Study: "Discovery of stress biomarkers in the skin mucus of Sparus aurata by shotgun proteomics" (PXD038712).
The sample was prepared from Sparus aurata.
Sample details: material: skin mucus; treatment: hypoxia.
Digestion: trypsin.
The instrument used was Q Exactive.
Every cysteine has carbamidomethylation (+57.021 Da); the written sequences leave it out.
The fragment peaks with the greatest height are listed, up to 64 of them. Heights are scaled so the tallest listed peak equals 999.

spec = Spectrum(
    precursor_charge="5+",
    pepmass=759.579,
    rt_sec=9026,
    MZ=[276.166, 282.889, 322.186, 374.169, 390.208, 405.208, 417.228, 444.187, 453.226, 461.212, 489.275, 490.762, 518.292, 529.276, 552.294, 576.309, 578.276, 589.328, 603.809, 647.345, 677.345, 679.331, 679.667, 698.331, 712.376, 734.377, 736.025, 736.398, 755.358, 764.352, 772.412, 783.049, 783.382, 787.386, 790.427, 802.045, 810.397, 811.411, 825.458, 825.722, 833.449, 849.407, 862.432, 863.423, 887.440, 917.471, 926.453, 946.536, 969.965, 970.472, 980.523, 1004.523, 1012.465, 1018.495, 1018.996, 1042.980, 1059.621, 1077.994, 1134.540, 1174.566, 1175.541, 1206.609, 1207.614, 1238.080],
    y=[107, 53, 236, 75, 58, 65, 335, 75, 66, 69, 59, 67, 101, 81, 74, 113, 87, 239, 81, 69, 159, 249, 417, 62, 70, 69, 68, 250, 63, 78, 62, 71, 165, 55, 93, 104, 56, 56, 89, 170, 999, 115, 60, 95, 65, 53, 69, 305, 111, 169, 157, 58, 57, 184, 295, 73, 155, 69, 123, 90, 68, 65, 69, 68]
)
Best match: AHLMVQPLGFHTPECNHTGYLALPEFPFALETR
Estimated confidence: 0.90
PTMs: only the fixed ones
Molecular formula: C174H257N45O47S2
Intensity explained: 43%
Backbone bonds with an ion: 14 of 32
Order not fixed by the main ion series: A1-L3, Q6-Y20, P24-E25, T32-R33
Ion assignments: 276.166 [y2]; 322.186 [b3]; 374.169 [internal PEF]; 405.208 [y3]; 417.228 [y7++]; 453.226 [b4]; 490.762 [y8++]; 518.292 [y4]; 552.294 [b5]; 589.328 [y5]; 603.809 [y10++]; 736.398 [y6]; 764.352 [b20+++]; 802.045 [b21+++]; 825.722 [b22+++]; 833.449 [y7]; 863.423 [b23+++]; 980.523 [y8]; 1206.609 [y10]; 1207.614 [y10 isotope]; 1238.080 [b22++]